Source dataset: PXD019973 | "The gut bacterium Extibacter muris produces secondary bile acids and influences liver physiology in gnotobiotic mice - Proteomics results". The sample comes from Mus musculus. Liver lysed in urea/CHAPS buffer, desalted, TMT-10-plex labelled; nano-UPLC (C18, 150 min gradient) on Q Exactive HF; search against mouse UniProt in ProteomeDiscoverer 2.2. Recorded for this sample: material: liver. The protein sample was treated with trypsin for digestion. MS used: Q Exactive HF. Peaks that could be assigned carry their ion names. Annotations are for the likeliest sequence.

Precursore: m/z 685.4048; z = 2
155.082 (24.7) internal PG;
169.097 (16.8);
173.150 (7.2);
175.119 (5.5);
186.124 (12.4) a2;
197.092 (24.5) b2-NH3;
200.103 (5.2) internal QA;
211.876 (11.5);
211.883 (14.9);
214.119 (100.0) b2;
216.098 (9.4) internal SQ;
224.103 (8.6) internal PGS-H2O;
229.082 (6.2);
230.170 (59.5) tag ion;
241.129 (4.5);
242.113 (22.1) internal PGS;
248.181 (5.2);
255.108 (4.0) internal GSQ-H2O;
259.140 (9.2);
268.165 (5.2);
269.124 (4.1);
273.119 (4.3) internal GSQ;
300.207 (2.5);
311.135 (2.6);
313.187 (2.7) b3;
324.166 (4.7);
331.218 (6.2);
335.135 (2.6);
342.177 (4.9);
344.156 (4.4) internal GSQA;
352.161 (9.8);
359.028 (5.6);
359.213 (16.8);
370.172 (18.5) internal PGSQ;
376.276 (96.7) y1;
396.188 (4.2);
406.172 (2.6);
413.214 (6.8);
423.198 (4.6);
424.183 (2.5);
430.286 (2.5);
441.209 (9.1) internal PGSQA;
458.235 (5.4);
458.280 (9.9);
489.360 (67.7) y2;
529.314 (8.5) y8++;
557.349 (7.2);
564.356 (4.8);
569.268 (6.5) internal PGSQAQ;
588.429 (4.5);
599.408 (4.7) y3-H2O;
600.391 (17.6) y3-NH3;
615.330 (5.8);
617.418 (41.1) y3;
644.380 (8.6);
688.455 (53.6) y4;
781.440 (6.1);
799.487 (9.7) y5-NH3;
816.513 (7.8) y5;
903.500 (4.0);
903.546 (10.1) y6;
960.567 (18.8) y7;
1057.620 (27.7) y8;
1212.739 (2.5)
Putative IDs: {"VNVPGSQAQLK[TMT6plex]": "99%"}
PTMs: a TMT 6/10/11-plex tag on K11
Monoisotopic mass: 1368.7928 Da
Share of listed intensity explained: 75%
Protein: Nucleobindin-1 (Nucb1, Q02819)
Position in protein: 218-228
Stretches of unproven order: V1-N2